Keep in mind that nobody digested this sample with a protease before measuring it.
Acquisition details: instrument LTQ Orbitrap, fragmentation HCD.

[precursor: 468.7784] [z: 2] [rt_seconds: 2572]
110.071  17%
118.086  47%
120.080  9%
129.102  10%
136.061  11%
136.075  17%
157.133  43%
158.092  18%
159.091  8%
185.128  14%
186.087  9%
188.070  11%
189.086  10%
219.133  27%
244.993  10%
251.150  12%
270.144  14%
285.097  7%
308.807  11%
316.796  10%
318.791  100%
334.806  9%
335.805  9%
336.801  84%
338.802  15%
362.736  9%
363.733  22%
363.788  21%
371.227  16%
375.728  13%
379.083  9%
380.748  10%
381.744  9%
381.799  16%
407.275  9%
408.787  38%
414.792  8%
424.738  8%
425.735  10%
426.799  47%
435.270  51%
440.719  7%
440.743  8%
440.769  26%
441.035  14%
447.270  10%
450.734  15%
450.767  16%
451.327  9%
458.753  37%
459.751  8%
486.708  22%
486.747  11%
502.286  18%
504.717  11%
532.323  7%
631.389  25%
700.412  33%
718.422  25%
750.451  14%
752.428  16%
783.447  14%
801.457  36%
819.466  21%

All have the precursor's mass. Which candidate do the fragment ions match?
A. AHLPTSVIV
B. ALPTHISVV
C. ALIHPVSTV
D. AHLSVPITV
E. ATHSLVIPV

Pick C, ALIHPVSTV.

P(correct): 99%
Explained peaks:
immonium H: 110.071
y1: 118.086
a2: 157.133
b2: 185.128
y2: 219.133
a4: 407.275
b4: 435.270
int(IHPV): 447.270
y5: 502.286
b5: 532.323
b6: 631.389
b7-H2O: 700.412
b7: 718.422
y7: 752.428
b8-H2O: 801.457
b8: 819.466